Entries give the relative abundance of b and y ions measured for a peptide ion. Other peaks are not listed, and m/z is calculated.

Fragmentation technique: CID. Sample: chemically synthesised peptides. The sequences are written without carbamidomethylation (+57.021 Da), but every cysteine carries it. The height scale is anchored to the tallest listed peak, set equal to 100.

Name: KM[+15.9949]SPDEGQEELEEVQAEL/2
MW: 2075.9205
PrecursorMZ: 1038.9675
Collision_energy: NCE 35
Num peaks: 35
332.182 1 y3
363.170 2 b3
460.222 10 b4
460.240 10 y4
559.309 7 y5
574.232 1 b10(2+)
575.249 7 b5
688.351 6 y6
695.296 4 b12(2+)
704.292 7 b6
759.817 9 b13(2+)
761.313 4 b7
809.351 12 b14(2+)
817.394 7 y7
873.380 42 b15(2+)
889.372 16 b8
908.899 37 b16(2+)
930.478 4 y8
973.420 100 b17(2+)
1018.415 10 b9
1059.520 2 y9
1147.457 12 b10
1188.563 3 y10
1260.541 27 b11
1316.622 2 y11
1373.643 7 y12
1389.584 25 b12
1502.686 6 y13
1518.626 25 b13
1617.695 41 b14
1617.713 41 y14
1714.765 2 y15
1745.753 2 b15
1801.797 3 y16
1816.791 4 b16

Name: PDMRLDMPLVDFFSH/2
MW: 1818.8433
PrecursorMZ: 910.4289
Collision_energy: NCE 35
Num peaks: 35
344.127 1 b3
390.177 2 y3
430.194 1 b7(2+)
481.243 1 y8(2+)
500.229 1 b4
535.262 1 b9(2+)
537.246 9 y4
546.763 1 y9(2+)
584.796 1 b10(2+)
604.276 1 y10(2+)
613.313 1 b5
642.310 5 b11(2+)
652.273 10 y5
715.844 3 b12(2+)
728.340 16 b6
738.869 1 y12(2+)
751.341 2 y6
789.378 1 b13(2+)
804.389 100 y13(2+)
859.380 10 b7
861.903 6 y14(2+)
864.425 4 y7
956.433 4 b8
961.478 10 y8
1069.517 5 b9
1092.518 13 y9
1168.585 10 b10
1207.545 1 y10
1283.612 14 b11
1320.629 1 y11
1430.681 5 b12
1476.730 1 y12
1577.749 8 b13
1607.771 1 y13
1664.781 6 b14

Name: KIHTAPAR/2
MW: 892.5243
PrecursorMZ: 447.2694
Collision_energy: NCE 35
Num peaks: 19
175.119 5 y1
242.186 5 b2
246.156 3 y2
258.150 1 y5(2+)
276.169 1 b5(2+)
324.695 3 b6(2+)
326.680 100 y6(2+)
343.209 10 y3
360.214 3 b7(2+)
379.245 16 b3
383.222 50 y7(2+)
414.246 22 y4
480.293 2 b4
515.294 45 y5
551.330 6 b5
648.383 53 b6
652.353 37 y6
719.420 3 b7
765.437 13 y7

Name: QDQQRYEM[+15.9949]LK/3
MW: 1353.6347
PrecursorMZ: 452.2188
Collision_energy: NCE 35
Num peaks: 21
147.113 1 y1
204.120 1 y3(2+)
244.093 6 b2
260.197 4 y2
268.641 1 y4(2+)
328.659 2 b5(2+)
350.173 7 y5(2+)
372.151 6 b3
407.232 9 y3
428.223 100 y6(2+)
474.712 1 b7(2+)
492.253 47 y7(2+)
500.210 1 b4
536.275 15 y4
548.230 11 b8(2+)
556.282 35 y8(2+)
604.772 7 b9(2+)
613.795 15 y9(2+)
699.338 19 y5
855.439 1 y6
948.417 1 b7

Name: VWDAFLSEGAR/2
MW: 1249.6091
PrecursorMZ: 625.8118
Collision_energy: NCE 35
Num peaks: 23
175.119 1 y1
246.156 3 y2
260.130 1 y5(2+)
286.155 35 b2
303.178 16 y3
390.206 1 y7(2+)
401.182 26 b3
432.220 24 y4
472.219 24 b4
483.238 1 y9(2+)
519.252 73 y5
576.278 10 y10(2+)
619.287 9 b5
632.336 45 y6
732.372 42 b6
779.405 51 y7
819.404 10 b7
850.442 26 y8
948.446 12 b8
965.469 100 y9
1005.468 3 b9
1076.505 7 b10
1151.548 2 y10

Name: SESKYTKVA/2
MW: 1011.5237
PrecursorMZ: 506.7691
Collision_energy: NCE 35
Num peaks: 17
189.123 22 y2
217.082 14 b2
304.114 2 b3
317.218 3 y3
348.664 1 b6(2+)
355.216 1 y6(2+)
398.732 58 y7(2+)
412.711 8 b7(2+)
418.266 6 y4
432.209 1 b4
462.245 100 b8(2+)
581.329 11 y5
595.272 5 b5
696.320 7 b6
709.424 5 y6
796.456 22 y7
824.415 20 b7

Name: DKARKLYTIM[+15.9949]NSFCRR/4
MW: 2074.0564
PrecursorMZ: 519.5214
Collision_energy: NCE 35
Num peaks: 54
158.087 1 b3(2+)
164.422 1 y3(3+)
166.114 1 y2(2+)
175.119 2 y1
200.459 1 b5(3+)
213.445 1 y4(3+)
236.137 1 b4(2+)
238.154 1 b6(3+)
242.455 1 y5(3+)
244.129 2 b2
246.129 1 y3(2+)
280.470 1 y6(3+)
292.508 1 b7(3+)
300.185 4 b5(2+)
315.166 1 b3
319.663 1 y4(2+)
326.191 1 b8(3+)
329.481 1 y7(3+)
331.220 1 y2
356.727 6 b6(2+)
363.179 7 y5(2+)
367.176 2 y8(3+)
412.897 1 b10(3+)
420.201 2 y6(2+)
438.259 12 b7(2+)
450.911 1 b11(3+)
455.213 4 y10(3+)
491.251 100 y3
492.908 10 y11(3+)
493.718 12 y7(2+)
528.945 2 b13(3+)
535.606 2 y12(3+)
545.324 4 b9(2+)
550.260 9 y8(2+)
582.289 2 b14(3+)
587.640 4 y13(3+)
599.362 4 b5
600.784 25 y9(2+)
638.319 1 y4
682.316 18 y10(2+)
712.446 2 b6
719.380 1 b12(2+)
725.351 2 y5
738.858 6 y11(2+)
802.905 1 y12(2+)
839.394 1 y6
875.510 1 b7
916.475 1 y14(2+)
976.557 1 b8
980.522 1 y15(2+)
986.430 1 y7
1089.641 1 b9
1099.514 1 y8
1200.561 1 y9

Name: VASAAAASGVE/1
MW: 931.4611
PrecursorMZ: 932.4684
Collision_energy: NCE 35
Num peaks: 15
304.150 1 y3
329.182 1 b4
391.182 1 y4
400.219 1 b5
462.219 5 y5
471.256 8 b6
533.257 11 y6
542.293 15 b7
604.294 6 y7
629.325 19 b8
675.331 4 y8
686.347 22 b9
762.363 8 y9
785.415 100 b10
833.400 1 y10

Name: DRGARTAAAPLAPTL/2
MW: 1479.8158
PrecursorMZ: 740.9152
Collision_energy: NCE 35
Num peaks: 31
233.150 1 y2
272.135 1 b2
329.157 1 b3
330.202 8 y3
400.194 1 b4
400.212 1 b8(2+)
401.239 2 y4
435.731 1 b9(2+)
484.257 2 b10(2+)
514.324 1 y5
540.799 7 b11(2+)
556.295 1 b5
576.318 17 b12(2+)
605.351 1 y13(2+)
611.376 7 y6
624.844 3 b13(2+)
657.343 1 b6
682.413 2 y7
683.402 100 y14(2+)
728.380 1 b7
753.451 1 y8
799.417 1 b8
824.488 1 y9
870.454 3 b9
925.535 1 y10
967.507 1 b10
1080.591 1 b11
1081.636 1 y11
1151.628 4 b12
1152.674 2 y12
1209.695 5 y13

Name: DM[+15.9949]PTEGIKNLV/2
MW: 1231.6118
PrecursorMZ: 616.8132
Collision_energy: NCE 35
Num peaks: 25
231.170 2 y2
263.070 14 b2
322.211 1 y6(2+)
345.213 1 y3
360.122 1 b3
437.256 1 y8(2+)
444.710 1 b8(2+)
461.170 4 b4
473.308 23 y4
485.782 23 y9(2+)
501.732 7 b9(2+)
558.274 100 b10(2+)
559.300 10 y10(2+)
586.392 4 y5
590.213 8 b5
643.414 11 y6
647.234 3 b6
760.318 24 b7
772.456 7 y7
873.504 2 y8
888.413 4 b8
970.557 57 y9
1002.456 8 b9
1115.540 3 b10
1117.592 1 y10

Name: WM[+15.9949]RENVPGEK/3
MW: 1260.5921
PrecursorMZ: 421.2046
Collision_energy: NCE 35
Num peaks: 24
147.113 6 y1
167.092 1 y3(2+)
215.618 33 y4(2+)
265.153 2 y5(2+)
276.155 1 y2
310.136 4 b4(2+)
322.174 2 y6(2+)
333.177 8 y3
334.122 4 b2
367.158 12 b5(2+)
416.692 4 b6(2+)
430.230 100 y4
464.746 16 y8(2+)
490.223 3 b3
529.298 8 y5
538.264 68 y9(2+)
558.251 6 b9(2+)
619.266 3 b4
643.341 3 y6
733.309 5 b5
772.384 1 y7
832.377 9 b6
929.430 1 b7
986.451 1 b8

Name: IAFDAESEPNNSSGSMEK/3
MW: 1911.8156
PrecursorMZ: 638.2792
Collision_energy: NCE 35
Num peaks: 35
185.128 4 b2
204.102 3 y3(2+)
276.128 3 y5(2+)
276.155 3 y2
332.197 5 b3
363.160 2 y7(2+)
407.196 5 y3
420.182 4 y8(2+)
447.224 12 b4
477.203 2 y9(2+)
494.228 5 y4
518.261 14 b5
525.730 100 y10(2+)
551.249 24 y5
590.251 9 y11(2+)
638.281 1 y6
647.304 16 b6
698.288 9 y13(2+)
725.313 37 y7
733.807 6 y14(2+)
734.336 11 b7
791.320 9 y15(2+)
839.356 15 y8
863.378 61 b8
864.854 60 y16(2+)
900.373 15 y17(2+)
953.399 5 y9
960.431 1 b9
1050.452 7 y10
1074.474 4 b10
1179.495 1 y11
1188.517 2 b11
1266.527 1 y12
1275.549 1 b12
1395.569 1 y13